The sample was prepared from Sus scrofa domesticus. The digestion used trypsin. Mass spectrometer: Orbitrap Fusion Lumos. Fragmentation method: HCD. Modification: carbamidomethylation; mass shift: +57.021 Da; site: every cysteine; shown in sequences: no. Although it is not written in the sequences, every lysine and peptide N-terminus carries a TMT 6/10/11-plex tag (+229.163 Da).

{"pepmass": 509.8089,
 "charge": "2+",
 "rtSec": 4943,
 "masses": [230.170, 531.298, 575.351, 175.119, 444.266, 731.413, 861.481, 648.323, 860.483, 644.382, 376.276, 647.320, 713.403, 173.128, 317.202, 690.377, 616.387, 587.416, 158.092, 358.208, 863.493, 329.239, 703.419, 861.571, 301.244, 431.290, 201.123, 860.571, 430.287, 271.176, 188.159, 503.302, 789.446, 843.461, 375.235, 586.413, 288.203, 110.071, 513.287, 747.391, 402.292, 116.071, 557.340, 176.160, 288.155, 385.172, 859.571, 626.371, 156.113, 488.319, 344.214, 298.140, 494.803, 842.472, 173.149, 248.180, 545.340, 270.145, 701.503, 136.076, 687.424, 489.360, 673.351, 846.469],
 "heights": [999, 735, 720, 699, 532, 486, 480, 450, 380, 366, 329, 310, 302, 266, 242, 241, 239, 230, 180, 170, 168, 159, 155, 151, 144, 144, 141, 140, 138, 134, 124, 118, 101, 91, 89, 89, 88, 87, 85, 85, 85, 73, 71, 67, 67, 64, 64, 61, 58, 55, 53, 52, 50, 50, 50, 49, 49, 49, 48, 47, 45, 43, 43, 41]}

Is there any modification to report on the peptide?
Modifications to report: none.

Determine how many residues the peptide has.
7 residues long.

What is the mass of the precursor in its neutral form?
1017.603 Da, from (m/z − 1.00728) × 2.

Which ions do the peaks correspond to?
- y1, 175.12
- y2, 288.20
- y3, 375.24
- y4, 488.32
- y5, 575.35
- y6, 690.38
- b1, 329.24
- b2, 444.27
- b3, 531.30
- b4, 644.38
- b5, 731.41
- y1-NH3, 158.09
- y2-NH3, 271.18
- y3-NH3, 358.21
- y5-H2O, 557.34
- y6-NH3, 673.35
- b3-H2O, 513.29
- b4-H2O, 626.37
- b5-H2O, 713.40
- a1, 301.24
- a3, 503.30
- a4, 616.39
- a5, 703.42
- SI-CO internal, 173.13
- SI internal, 201.12
- SIS-H2O internal, 270.15
- SIS internal, 288.16
- tag ion, 230.17

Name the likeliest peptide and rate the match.
VDSISIR - 0.99

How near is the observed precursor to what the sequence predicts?
Against the calculated m/z of 509.8084, the error is +1.1 ppm.

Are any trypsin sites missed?
No missed sites.

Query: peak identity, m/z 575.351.
m/z 575.351 is assigned as y5, that is, the last 5 residues (SISIR), charge 1+.

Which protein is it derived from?
Peptide-N(4)-(N-acetyl-beta-glucosaminyl)asparagine amidase (A0A481BVY7), residues 612 to 618 (other genes whose proteins hold it: 5).